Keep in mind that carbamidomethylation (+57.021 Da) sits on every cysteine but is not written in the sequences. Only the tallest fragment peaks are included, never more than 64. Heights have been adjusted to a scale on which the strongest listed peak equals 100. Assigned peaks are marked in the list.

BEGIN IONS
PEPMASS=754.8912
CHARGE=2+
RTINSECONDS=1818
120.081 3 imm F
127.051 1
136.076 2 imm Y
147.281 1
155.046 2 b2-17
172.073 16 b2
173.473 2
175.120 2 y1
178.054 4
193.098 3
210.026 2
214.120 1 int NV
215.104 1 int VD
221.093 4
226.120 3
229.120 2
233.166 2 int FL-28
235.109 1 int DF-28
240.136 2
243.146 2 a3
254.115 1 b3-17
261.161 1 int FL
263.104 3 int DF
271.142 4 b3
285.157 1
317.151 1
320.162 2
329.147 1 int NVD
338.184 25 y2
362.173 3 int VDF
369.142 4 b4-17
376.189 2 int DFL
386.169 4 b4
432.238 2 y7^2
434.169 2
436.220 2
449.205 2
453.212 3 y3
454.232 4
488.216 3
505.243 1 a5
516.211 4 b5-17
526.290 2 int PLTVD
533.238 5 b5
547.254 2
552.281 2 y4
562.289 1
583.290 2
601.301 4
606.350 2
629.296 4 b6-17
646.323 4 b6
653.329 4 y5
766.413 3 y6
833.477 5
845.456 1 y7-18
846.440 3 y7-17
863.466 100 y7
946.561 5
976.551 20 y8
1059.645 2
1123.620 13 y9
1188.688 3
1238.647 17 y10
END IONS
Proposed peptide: GNVDFLPLTVDYR [99%]
Mods: none
Precursor mass error: +0.5 ppm
Cleavages seen: 11 of 12
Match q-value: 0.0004
Organism: Kuenenia stuttgartiensis
Residues whose order the peaks leave open: G1-N2
Probable co-eluting peptide: GYVELINITSSAIK (2+, m/z 754.42): 221.093 b2 | 320.162 b3 | 449.205 b4 | 562.289 b5 | 606.350 y6 | 833.477 y8 | 946.561 y9 | 1059.645 y10 | 1188.688 y11

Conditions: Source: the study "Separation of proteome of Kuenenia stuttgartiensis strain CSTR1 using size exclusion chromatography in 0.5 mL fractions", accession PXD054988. Sample source (organism): Candidatus Kuenenia stuttgartensis. Sample details: run type: fraction series; strain: CSTR1; material: cell extract; extract: size exclusion fraction F4 (0.5 mL); fraction: F4. Cleavage enzyme: trypsin. Which instrument and fragmentation? Orbitrap Fusion and HCD.